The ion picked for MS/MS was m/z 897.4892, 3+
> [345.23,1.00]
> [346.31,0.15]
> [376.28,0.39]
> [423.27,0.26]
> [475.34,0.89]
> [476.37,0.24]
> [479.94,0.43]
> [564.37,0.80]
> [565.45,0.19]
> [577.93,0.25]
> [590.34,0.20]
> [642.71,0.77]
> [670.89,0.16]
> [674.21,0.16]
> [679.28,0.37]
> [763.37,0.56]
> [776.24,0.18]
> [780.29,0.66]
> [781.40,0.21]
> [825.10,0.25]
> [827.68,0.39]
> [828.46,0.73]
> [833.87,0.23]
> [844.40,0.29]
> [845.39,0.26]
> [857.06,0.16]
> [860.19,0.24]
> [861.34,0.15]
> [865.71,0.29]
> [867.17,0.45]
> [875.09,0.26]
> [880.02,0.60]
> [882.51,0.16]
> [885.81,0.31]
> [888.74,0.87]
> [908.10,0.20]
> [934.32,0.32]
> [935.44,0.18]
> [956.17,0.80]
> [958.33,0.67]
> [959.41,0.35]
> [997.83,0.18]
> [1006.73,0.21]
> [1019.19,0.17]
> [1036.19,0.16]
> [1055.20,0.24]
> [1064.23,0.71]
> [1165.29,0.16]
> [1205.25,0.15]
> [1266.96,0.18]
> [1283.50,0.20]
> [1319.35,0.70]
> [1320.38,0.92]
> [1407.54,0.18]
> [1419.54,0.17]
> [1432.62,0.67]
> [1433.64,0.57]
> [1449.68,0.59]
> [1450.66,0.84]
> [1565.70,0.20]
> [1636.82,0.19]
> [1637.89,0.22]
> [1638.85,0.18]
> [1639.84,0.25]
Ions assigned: y1 376.28, y3 564.37, y4 679.28, y5 780.29, y8 1165.29, y11 1407.54, y14^2+ 867.17, b3^2+ 423.27, b4 958.33, b4^2+ 479.94, b6^2+ 577.93, b7 1283.50, b7^2+ 642.71, b8^2+ 670.89, b10^2+ 763.37, b11^2+ 827.68, b13^2+ 956.17, b14^2+ 1006.73, b15^2+ 1064.23, b11-H2O 1636.82, b15-H2O^2+ 1055.20, y3 iso1 565.45, y5 iso1 781.40, b4 iso1 959.41
ID: [TMT6plex]-EK[TMT6plex]EIPVEGGQEQQTDSTK[TMT6plex]
Est. probability: 99%
Also possible: none
Calculated monoisotopic mass: 2689.4379 Da; Bond coverage: 11 of 17; Protein's organism: Homo sapiens; Residues whose order the peaks leave open: E1-E3, P5-V6, G9-Q10, S16-T17

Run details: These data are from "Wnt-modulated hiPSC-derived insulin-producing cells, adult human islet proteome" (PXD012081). Sample organism: Homo sapiens. Sample conditions: run type: fraction series; material: hiPSC-derived pancreatic endocrine cells and adult pancreatic islets (mixed in TMT pool); extract: basic pH reversed-phase peptide fraction. Digest: trypsin. Acquisition: CID on Orbitrap Fusion. The fragment scans are low resolution (about ±0.5 m/z).